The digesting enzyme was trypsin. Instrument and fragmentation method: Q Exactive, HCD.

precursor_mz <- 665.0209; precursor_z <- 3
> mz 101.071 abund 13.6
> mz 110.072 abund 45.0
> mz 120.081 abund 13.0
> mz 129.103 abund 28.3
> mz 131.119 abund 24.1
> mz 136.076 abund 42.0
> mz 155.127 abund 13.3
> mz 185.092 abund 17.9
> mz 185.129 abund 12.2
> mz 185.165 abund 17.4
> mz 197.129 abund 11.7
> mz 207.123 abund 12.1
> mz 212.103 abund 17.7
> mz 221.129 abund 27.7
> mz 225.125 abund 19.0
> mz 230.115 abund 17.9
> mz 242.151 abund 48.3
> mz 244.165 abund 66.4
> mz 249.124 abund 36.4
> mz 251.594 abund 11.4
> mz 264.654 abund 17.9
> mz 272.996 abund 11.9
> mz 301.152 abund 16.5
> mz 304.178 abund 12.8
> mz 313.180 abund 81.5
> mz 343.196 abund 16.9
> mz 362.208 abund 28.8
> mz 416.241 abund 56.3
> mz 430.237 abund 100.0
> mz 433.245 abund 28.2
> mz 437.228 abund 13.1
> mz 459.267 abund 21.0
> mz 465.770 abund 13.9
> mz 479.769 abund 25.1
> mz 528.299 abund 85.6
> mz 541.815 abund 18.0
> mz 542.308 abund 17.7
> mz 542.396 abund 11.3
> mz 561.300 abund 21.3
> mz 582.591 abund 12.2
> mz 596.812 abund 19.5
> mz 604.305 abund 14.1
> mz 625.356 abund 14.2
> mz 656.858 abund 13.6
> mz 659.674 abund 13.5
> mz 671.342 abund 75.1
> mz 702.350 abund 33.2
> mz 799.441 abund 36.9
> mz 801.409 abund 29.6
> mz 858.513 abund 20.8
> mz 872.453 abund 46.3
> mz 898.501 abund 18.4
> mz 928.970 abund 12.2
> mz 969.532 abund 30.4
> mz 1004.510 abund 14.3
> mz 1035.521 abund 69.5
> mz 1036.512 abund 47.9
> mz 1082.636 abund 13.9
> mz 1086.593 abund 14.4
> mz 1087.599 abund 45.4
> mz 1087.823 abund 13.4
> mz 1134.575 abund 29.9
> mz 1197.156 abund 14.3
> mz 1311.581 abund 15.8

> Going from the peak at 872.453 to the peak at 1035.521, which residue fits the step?
The separation is 163.068, consistent with tyrosine (Y) at residue mass 163.063.

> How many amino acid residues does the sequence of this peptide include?
17 amino acid residues.

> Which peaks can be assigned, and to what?
301.152,y5²⁺
702.350,y6 +T
801.409,y7 +V
872.453,y8 +A
1035.521,y9 +Y
1134.575,y10 +V
528.299,b4
264.654,b4²⁺
625.356,b5 +P
313.180,b5²⁺
430.237,b7²⁺ +PH
479.769,b8²⁺ +V
561.300,b9²⁺ +Y
596.812,b10²⁺ +A
304.178,b5-H2O²⁺
433.245,internal VYAV
110.072,H immonium
136.076,Y immonium

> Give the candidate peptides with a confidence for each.
- R(+6)HEVPPHVYAVTEGAYR(+6) 0.99